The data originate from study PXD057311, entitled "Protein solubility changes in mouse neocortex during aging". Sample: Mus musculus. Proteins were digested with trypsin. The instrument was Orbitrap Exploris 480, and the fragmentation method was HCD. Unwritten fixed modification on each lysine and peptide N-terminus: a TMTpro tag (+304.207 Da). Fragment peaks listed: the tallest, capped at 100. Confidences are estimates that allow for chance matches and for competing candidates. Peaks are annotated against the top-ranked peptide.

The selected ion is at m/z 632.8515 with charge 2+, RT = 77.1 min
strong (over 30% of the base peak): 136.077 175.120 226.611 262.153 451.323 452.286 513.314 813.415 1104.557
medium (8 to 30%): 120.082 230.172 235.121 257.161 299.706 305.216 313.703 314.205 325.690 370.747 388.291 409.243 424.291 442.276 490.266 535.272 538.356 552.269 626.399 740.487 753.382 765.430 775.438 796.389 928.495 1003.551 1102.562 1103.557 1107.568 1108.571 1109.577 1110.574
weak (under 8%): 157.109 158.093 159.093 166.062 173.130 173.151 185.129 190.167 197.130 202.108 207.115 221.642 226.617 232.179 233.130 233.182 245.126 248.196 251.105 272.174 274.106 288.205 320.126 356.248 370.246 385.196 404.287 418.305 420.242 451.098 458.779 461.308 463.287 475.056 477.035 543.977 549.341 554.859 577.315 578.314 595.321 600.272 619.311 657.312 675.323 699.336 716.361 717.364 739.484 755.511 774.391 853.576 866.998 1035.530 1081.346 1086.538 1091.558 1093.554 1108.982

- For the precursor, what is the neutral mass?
  Subtract 1.00728 from the m/z and multiply the result by 2: 1263.688 Da.

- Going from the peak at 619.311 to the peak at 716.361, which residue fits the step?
  The spacing of 97.050 matches proline (P), whose residue mass is 97.053.

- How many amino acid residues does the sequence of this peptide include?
  8 amino acid residues.

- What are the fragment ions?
  175.120 (y1), 262.153 (y2), 490.266 (y4), 619.311 (y5), 716.361 (y6), 813.415 (y7), 452.286 (b1), 549.341 (b2), 775.438 (b4), 1003.551 (b6), 157.109 (y1-H2O), 158.093 (y1-NH3), 245.126 (y2-NH3), 699.336 (y6-NH3), 796.389 (y7-NH3), 424.291 (a1), 552.269 (int. PPELD), 120.082 (imm F), 305.216 (tag ion)

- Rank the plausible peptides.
  1. FPPELDSR, probability 99%

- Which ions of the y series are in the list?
  y1, y2, y4, y5, y6 and y7.

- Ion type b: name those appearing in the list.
  b1, b2, b4 and b6.

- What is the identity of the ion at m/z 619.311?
  mz=619.311; ion=y5; description=the last 5 residues (ELDSR), charge 1+

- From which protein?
  Golgin subfamily A member 7B (GOLGA7B, Q9D428), residues 39 to 46.